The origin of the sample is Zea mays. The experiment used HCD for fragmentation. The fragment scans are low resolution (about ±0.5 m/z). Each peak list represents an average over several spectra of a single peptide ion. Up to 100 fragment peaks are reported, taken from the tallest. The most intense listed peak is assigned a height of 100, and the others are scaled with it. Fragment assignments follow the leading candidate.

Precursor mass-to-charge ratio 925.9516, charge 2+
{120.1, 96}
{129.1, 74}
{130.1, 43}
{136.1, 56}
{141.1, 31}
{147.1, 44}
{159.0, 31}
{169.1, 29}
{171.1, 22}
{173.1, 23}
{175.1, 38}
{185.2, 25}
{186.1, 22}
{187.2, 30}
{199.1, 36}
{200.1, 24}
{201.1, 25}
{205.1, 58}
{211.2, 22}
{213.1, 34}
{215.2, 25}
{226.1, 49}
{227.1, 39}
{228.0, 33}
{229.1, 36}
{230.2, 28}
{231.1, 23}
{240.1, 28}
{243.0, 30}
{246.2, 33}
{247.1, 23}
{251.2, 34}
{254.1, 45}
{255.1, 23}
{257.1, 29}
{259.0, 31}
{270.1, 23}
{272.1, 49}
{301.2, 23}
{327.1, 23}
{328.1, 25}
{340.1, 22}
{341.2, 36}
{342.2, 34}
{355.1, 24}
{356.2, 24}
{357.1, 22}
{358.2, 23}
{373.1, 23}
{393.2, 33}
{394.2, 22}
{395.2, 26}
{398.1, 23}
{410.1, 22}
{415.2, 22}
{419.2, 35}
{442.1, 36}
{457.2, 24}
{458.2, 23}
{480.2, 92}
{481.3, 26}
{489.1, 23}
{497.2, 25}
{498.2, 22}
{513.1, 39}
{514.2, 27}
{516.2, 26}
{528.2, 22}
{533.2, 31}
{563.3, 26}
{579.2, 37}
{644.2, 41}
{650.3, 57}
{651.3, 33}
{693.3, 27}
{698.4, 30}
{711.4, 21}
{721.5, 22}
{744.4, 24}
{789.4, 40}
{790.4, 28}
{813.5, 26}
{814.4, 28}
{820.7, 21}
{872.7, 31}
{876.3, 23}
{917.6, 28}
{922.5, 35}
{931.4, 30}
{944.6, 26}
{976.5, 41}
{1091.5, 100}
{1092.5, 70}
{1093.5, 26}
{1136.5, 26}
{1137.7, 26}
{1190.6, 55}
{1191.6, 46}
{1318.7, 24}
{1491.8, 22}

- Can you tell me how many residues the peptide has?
  Number of residues: 16.

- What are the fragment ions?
  y1 147.1; y2 246.2; y3 393.2; y4 480.2; y5 579.2; y6 650.3; y7 813.5; y8 976.5; y9 1091.5; y10 1190.6; y11 1318.7; b2 205.1; b4 419.2; b5 533.2; y1-H2O 129.1; b5-NH3 516.2; b6-NH3 644.2; immonium Y 136.1; y4 M+1 481.3; y9 M+1 1092.5; y10 M+1 1191.6

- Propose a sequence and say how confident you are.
  FGVDNQVDYYAVSFVK [0.99]

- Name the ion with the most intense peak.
  m/z 1091.5 corresponds to y9, i.e. the last 9 residues (DYYAVSFVK), charge 1+.

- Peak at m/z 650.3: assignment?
  The peak at m/z 650.3 is assigned to y6, which represents the last 6 residues (AVSFVK), charge 1+.

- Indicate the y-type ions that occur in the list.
  y1, y2, y3, y4, y5, y6, y7, y8, y9, y10 and y11.

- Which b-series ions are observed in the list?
  b2, b4 and b5.